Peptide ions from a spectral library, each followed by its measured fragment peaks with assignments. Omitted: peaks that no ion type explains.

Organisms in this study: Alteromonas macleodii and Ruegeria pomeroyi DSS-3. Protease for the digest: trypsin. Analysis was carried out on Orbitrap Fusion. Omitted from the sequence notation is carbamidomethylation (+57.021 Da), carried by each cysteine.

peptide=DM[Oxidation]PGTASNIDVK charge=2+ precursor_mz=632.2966
199.0708;12.36 b2-CH4SO
246.1815;43.52 y2
256.1290;9.52 internal-PGT
263.0691;60.57 b2
327.1649;4.89 internal-PGTA
361.2075;5.16 y3
430.1930;3.73 internal-SNID
492.2612;14.30 y10-H2O^2+
501.2701;24.80 y10^2+
528.2416;9.14 internal-PGTASN
600.3022;12.32 prec-CH4SO^2+
675.3635;15.89 y6
746.4052;12.35 y7
847.4489;17.78 y8
904.4717;25.55 y9
983.5182;13.90 y10-H2O
984.5052;4.91 y10-NH3
1001.5249;100.00 y10
Probability correct: 0.99

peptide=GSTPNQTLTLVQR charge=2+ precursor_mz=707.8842
158.0924;8.12 y1-NH3
175.1189;67.39 y1
184.1078;15.40 internal-PN-CO
212.1027;69.01 internal-PN
228.0976;25.91 b3-H2O
243.1083;12.08 internal-NQ
303.1770;35.92 y2
340.1613;42.63 internal-PNQ
385.2202;26.50 y3-NH3
402.2457;39.00 y3
441.2090;12.94 internal-TPNQ
470.7840;7.77 y8-H2O^2+
515.3293;35.84 y4
576.3304;14.52 y10-H2O^2+
576.8259;19.64 y10-NH3^2+
585.3351;44.64 y10^2+
585.8355;45.62 y10^2+ iso1
616.3768;79.53 y5
626.8531;15.15 y11-H2O^2+
729.4603;75.59 y6
830.5082;100.00 y7
958.5672;67.71 y8
1072.6121;37.58 y9
1169.6646;57.33 y10
Probability correct: 0.99